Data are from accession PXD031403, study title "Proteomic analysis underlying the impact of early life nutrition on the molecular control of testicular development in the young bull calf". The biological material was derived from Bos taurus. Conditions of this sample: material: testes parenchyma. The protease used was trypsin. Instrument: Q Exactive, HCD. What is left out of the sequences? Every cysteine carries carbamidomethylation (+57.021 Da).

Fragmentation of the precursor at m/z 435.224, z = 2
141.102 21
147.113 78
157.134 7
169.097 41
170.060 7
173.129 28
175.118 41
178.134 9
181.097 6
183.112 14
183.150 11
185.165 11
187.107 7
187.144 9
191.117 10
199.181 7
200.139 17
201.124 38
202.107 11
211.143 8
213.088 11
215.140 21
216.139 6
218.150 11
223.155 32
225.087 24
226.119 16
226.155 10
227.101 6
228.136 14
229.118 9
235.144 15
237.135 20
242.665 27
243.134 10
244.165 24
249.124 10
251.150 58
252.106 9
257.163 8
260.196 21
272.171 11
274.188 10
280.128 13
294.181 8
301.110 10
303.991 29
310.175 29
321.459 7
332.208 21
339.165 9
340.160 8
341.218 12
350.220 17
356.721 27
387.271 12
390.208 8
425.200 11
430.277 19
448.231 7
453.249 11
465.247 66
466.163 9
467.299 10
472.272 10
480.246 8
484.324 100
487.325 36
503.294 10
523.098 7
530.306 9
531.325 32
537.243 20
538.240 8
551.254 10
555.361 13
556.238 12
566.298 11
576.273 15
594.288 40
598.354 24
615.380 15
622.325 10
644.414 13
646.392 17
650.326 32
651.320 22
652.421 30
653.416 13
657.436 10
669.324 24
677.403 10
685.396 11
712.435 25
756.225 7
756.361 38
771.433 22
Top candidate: LSDYFPK
P(correct): 35%
Competing matches: ISIMDYK - 25%; anything else - 40%
Neutral mass: 868.433 Da
Peak identities under the best match:
147.113: y1
173.129: a2
183.112: b2-H2O
201.124: b2
226.155: y2-H2O
244.165: y2
651.320: y5-H2O
669.324: y5
756.361: y6
Likely interfering peptide: HLVDEPQNLIK, charge 3, m/z 435.91; its peaks: b2 251.150, y2 260.196, b3 350.220, b4 465.247, y4 487.325, b5 594.288, y5 615.380, y6 712.435